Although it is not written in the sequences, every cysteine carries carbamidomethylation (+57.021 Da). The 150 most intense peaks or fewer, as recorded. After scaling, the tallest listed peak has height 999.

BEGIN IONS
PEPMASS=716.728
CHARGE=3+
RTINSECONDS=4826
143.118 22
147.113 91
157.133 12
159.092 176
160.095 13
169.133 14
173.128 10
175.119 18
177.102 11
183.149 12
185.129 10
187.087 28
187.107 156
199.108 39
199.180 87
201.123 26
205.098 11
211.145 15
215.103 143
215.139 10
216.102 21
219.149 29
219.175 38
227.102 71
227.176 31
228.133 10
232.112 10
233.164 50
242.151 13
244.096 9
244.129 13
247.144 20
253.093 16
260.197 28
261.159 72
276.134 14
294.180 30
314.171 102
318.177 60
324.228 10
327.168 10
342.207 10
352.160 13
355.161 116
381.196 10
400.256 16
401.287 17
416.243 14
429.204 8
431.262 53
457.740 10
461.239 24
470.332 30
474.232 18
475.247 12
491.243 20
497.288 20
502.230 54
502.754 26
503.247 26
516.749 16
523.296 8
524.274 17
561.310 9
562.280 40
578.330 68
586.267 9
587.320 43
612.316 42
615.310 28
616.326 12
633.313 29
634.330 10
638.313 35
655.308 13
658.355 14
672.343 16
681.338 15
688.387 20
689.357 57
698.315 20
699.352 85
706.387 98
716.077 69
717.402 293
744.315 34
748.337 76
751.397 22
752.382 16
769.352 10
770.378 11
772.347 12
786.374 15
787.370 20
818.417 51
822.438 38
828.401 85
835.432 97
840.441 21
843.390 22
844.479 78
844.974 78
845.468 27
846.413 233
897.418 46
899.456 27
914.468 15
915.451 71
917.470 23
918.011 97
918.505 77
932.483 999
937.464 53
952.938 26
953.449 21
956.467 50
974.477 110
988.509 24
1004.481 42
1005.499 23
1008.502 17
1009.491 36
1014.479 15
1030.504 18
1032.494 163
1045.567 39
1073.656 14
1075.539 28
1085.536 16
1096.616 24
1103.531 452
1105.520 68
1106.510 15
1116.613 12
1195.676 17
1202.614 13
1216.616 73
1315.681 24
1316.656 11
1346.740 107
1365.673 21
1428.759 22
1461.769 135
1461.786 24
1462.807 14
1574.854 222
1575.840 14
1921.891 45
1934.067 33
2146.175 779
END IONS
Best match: DVVFLLDGSEGVRSGFPLLK 99%
Calculated mass: 2147.1627 Da
Bond coverage: 10 of 19
Taxon: Homo sapiens
Order not fixed by the main ion series: D1-V2, G8-E10, G11-F16, P17-L18
What each peak is: y15 (1574.854), a2 (187.107), b2 (215.103), y14 (1461.769), y13 (1346.740), b3 (314.171), y17 2+ (918.011), y1 (147.113), y16 2+ (844.479), y16 2+ isotope (844.974), y17 2+ isotope (918.505), y18 (1934.067), y4 (470.332), b10 (1075.539), y2 (260.197), b4 (461.239), y10 (1073.656)
Further peaks fit a co-eluting peptide: FLVHDSFWALPEQFLGNK, charge 3, m/z 716.70; its peaks: b2 (261.159), y3 (318.177), y4 (431.262), b4 (497.288), y5 (578.330), b5 (612.316), y6 (706.387), y7 (835.432), b7 (846.413), y8 (932.483), b8 (1032.494), y9 (1045.567), b9 (1103.531), b10 (1216.616)

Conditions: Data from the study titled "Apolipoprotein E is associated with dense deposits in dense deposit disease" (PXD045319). Source species: Homo sapiens. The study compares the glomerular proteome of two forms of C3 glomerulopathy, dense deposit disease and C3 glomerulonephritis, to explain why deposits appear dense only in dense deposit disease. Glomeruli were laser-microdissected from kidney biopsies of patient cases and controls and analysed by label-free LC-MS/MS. Enzyme: trypsin.